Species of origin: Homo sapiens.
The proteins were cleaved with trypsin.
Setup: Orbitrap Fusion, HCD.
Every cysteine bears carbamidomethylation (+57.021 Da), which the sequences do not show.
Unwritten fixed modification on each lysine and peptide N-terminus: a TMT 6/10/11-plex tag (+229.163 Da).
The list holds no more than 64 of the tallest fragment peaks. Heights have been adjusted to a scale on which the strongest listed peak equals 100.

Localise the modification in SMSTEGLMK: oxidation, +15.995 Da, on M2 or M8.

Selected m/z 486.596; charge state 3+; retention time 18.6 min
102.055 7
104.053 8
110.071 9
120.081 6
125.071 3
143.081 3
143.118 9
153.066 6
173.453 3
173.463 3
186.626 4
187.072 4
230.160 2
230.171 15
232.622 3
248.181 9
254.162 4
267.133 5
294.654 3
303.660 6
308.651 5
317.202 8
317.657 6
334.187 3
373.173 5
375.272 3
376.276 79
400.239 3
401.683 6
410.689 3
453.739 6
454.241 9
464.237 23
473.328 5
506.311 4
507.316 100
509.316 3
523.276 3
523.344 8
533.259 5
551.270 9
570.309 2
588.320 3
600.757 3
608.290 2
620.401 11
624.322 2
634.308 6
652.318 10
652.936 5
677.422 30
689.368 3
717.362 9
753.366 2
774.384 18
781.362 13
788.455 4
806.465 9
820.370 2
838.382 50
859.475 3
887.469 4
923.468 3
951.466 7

The assignment to M2 agrees with y2 at 507.316, y4 at 677.422 and b6 at 838.382, while the assignment to M8 does not. The modified residue is M2: SM[+15.9949]STEGLMK.

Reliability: very strong, 99%
Fragment assignments: 102.055 -> imm E | 104.053 -> imm M | 187.072 -> internal EG | 230.171 -> whole tag | 254.162 -> y2²⁺ | 317.202 -> b1 | 376.276 -> y1 | 400.239 -> b2-CH4SO | 464.237 -> b2 | 507.316 -> y2 | 523.276 -> a3 | 533.259 -> b3-H2O | 551.270 -> b3 | 588.320 -> b4-CH4SO | 620.401 -> y3 | 624.322 -> a4 | 634.308 -> b4-H2O | 652.318 -> b4 | 677.422 -> y4 | 717.362 -> b5-CH4SO | 753.366 -> a5 | 774.384 -> b6-CH4SO | 781.362 -> b5 | 788.455 -> y5-H2O | 806.465 -> y5 | 820.370 -> b6-H2O | 838.382 -> b6 | 887.469 -> b7-CH4SO | 923.468 -> a7 | 951.466 -> b7